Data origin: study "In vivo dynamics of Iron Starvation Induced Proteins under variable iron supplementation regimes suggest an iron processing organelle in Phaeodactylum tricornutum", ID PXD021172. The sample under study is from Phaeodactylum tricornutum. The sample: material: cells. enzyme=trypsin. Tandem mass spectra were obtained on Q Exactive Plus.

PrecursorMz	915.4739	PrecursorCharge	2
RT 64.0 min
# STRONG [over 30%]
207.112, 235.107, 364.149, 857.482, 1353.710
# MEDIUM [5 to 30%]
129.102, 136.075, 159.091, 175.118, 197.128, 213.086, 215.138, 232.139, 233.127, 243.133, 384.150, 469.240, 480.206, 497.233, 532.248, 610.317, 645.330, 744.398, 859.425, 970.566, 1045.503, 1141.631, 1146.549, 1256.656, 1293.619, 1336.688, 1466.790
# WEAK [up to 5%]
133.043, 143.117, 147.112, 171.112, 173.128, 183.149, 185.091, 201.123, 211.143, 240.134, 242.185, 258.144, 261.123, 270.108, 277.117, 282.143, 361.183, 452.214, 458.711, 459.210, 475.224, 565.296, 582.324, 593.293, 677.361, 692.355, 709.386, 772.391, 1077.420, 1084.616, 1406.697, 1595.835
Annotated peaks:
y12 1353.710
b2 235.107
a2 207.112
b3 364.149
y7 857.482
y6 744.398
y4 532.248
y5 645.330
y10 1141.631
int(PDGN) 384.150
int(PDGNI) 497.233
y8 970.566
y11 1256.656
int(PD) 213.086
int(PDGNII) 610.317
int(EL) 243.133
int(EL-28) 215.138
y1 175.118
y12-17 1336.688
y13 1466.790
y12^2 677.361
int(PD-28) 185.091
int(PDG) 270.108
int(FE) 277.117
y9 1084.616
int(LP-28) 183.149
int(IG-28) 143.117
int(IG) 171.112
int(LP) 211.143
y2 361.183
y14 1595.835
y3 475.224
Peptide: SFELPDGNIIVIGNE(cam)R - fair, 75%
Observed mass: 1828.933 Da